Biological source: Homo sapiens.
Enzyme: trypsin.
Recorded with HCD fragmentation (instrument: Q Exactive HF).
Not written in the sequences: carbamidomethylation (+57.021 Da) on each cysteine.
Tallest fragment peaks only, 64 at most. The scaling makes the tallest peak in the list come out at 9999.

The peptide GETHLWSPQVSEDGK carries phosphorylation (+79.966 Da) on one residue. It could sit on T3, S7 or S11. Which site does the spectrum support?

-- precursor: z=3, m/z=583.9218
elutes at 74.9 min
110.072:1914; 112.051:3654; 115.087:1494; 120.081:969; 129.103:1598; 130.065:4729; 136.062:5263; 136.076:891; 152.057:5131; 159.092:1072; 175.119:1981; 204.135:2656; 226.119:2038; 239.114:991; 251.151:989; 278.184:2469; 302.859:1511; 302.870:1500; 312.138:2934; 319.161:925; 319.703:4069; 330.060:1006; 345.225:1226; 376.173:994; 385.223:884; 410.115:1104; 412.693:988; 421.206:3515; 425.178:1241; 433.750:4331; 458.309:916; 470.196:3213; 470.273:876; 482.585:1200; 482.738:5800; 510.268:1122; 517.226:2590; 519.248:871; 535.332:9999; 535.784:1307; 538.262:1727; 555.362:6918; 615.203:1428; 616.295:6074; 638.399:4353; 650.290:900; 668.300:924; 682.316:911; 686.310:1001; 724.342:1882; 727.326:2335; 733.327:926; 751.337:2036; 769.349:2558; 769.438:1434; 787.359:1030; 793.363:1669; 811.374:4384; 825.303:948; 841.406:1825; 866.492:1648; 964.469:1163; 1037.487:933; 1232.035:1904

With the modification on S11 there is a fit to y_8++ at 470.196, y_5 at 615.203 and b_7 at 811.374; with it on S7 there is not. Ion(s) y_8++ at 470.196, b_6 at 724.342 and b_7 at 811.374: match for S11, no match for T3. GETHLWSPQVS[Phospho]EDGK, with S11 as the site.

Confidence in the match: near certain, 99%
Matched peaks: immonium H 110.072, y_1-H2O 129.103, immonium W 159.092, y_2 204.135, y_3 319.161, y_8-H3PO4++ 421.206, b_4 425.178, y_8++ 470.196, a_5 510.268, y_5-H3PO4 517.226, b_5 538.262, y_5 615.203, y_6-H3PO4 616.295, b_6 724.342, b_7-H2O 793.363, b_7 811.374, y_7-NH3 825.303, y_8-H3PO4 841.406